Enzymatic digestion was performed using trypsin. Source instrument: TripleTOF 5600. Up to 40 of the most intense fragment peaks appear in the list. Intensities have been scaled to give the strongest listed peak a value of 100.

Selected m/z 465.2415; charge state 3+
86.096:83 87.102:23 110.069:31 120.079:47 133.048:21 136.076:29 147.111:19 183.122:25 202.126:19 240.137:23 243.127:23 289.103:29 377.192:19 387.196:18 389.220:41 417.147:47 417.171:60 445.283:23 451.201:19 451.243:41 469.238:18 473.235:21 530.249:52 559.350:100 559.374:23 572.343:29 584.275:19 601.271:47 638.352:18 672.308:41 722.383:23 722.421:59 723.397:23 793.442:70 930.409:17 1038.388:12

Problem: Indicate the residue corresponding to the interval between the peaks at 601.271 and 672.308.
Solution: The spacing of 71.037 matches alanine (A), whose residue mass is 71.037.

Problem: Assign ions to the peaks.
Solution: 86.096 [immonium L/I]; 136.076 [immonium Y]; 147.111 [y1]; 417.147 [b3]; 530.249 [b4]; 559.350 [y5]; 601.271 [b5]; 672.308 [b6]; 722.421 [y6]; 793.442 [y7]

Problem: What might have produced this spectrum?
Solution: C[Carbamidomethyl]QQLAAYGILEK
Probability correct: 99%

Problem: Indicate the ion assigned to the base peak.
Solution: The identity of the m/z 559.350 peak is y5: the last 5 residues (GILEK), charge 1+.